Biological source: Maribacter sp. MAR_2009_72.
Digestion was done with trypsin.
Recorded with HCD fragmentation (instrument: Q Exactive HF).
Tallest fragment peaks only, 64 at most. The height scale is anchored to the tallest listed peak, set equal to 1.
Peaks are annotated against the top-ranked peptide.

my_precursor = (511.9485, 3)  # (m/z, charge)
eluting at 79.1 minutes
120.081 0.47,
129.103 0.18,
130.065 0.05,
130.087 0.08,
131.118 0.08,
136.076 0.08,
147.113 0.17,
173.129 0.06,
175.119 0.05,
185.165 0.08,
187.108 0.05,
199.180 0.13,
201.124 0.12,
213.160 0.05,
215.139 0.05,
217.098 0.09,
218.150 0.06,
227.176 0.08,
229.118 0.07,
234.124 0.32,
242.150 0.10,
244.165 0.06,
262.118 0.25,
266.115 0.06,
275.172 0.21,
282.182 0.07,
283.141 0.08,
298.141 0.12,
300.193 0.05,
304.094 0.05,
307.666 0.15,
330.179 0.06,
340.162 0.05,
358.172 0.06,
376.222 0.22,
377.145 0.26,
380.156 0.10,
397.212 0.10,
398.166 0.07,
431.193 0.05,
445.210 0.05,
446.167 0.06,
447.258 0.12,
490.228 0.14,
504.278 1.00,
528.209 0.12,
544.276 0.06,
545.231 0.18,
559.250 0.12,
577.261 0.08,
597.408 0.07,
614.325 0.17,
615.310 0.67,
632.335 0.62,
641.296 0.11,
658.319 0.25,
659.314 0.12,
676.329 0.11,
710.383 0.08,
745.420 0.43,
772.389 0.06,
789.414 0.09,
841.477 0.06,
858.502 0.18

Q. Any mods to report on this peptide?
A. No, none.

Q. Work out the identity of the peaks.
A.
* 147.113 = y1
* 218.150 = y2
* 275.172 = y3
* 376.222 = y4
* 447.258 = y5
* 504.278 = y6
* 632.335 = y7
* 745.420 = y8
* 858.502 = y9
* 262.118 = b2
* 377.145 = b3
* 490.228 = b4
* 577.261 = b5
* 676.329 = b6
* 789.414 = b7
* 129.103 = y1-H2O
* 130.087 = y1-NH3
* 201.124 = y2-NH3
* 614.325 = y7-H2O
* 615.310 = y7-NH3
* 307.666 = y7-H2O²⁺
* 841.477 = y9-NH3
* 559.250 = b5-H2O
* 658.319 = b6-H2O
* 772.389 = b7-NH3
* 234.124 = a2
* 185.165 = internal VL-CO
* 187.108 = internal SV
* 199.180 = internal LL-CO
* 213.160 = internal VL
* 227.176 = internal LL
* 229.118 = internal DL
* 242.150 = internal LQ
* 282.182 = internal LSV-H2O
* 300.193 = internal LSV
* 358.172 = internal QGAT
* 120.081 = immonium F

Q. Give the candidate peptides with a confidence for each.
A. NFDLSVLLQGATGAK, firm, 99%

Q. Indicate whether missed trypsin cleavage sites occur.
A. There are none.